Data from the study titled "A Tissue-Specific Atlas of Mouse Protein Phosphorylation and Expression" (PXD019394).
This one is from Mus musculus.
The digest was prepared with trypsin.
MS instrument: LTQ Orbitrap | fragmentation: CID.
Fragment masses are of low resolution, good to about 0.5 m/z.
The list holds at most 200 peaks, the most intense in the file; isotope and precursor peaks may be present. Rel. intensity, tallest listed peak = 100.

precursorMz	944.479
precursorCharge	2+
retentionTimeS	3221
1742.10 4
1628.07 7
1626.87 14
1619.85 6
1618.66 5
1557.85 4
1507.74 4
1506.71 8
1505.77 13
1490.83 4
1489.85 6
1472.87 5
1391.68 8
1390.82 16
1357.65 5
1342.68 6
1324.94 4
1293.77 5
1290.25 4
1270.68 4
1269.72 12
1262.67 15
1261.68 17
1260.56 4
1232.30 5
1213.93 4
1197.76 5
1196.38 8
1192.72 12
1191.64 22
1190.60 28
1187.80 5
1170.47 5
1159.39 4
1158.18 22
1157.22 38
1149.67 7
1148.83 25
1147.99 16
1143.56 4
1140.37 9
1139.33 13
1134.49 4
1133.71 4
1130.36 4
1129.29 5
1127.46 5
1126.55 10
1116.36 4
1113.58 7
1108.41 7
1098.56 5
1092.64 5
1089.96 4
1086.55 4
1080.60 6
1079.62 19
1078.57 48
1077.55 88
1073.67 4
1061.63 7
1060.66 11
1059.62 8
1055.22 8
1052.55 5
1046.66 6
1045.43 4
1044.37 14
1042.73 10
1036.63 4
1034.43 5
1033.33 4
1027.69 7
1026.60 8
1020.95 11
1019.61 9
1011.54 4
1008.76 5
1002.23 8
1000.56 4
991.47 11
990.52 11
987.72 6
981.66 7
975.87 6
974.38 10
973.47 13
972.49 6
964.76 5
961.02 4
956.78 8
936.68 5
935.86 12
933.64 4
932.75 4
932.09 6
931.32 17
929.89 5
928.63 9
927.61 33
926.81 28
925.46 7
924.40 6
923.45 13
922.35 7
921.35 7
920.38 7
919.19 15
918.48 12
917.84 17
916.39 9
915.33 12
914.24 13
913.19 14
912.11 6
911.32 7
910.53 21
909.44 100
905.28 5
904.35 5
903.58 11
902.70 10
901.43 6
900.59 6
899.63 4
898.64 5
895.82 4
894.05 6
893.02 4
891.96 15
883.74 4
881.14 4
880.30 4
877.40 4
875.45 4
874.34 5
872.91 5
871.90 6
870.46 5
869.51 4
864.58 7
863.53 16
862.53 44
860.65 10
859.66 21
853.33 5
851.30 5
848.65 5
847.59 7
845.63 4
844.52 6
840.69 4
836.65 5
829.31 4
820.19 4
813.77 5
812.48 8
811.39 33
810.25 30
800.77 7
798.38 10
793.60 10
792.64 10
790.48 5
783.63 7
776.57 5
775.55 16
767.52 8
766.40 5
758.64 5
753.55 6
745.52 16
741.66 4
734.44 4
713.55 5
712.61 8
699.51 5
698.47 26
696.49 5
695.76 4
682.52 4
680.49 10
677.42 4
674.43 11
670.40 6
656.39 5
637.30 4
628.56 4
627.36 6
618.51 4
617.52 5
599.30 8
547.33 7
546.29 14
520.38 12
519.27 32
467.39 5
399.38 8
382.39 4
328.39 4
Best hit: AVVLDEAISQSTQFHDK
Confidence: 99%
Formula: C82H130N22O29 | Bond coverage: 15 of 16 | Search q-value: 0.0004 | Source protein: Dystonin (Dst, Q91ZU6) | Residues: 5859-5875 | Observed mass: 1886.943 Da
Peak assignments: y3 at 399.38, y4 at 546.29, y5 at 674.43, y6 at 775.55, y7 at 862.53, y8 at 990.52, y9 at 1077.55, y10 at 1190.60, y11 at 1261.68, y12 at 1390.82, y13 at 1505.77, y14 2+ at 810.25, y15 2+ at 859.66, y16 2+ at 909.44, b6 at 627.36, b7 at 698.47, b8 at 811.39, b9 at 898.64, b10 at 1026.60, b11 at 1113.58, b13 at 1342.68, b14 at 1489.85, b15 at 1626.87, y5-H2O at 656.39, y8-H2O at 972.49, y8-NH3 at 973.47, y9-H2O at 1059.62, b7-H2O at 680.49, b8-H2O at 793.60, b14-NH3 at 1472.87, a6 at 599.30, a7 at 670.40, precursor-H2O 2+ at 935.86, b7 iso1 at 699.51, y6 iso1 at 776.57, b8 iso1 at 812.48, y7 iso1 at 863.53, y8-NH3 iso1 at 974.38, y9 iso1 at 1078.57, y10 iso1 at 1191.64, y11 iso1 at 1262.67, y12 iso1 at 1391.68, b14 iso1 at 1490.83, y13 iso1 at 1506.71, b15 iso1 at 1628.07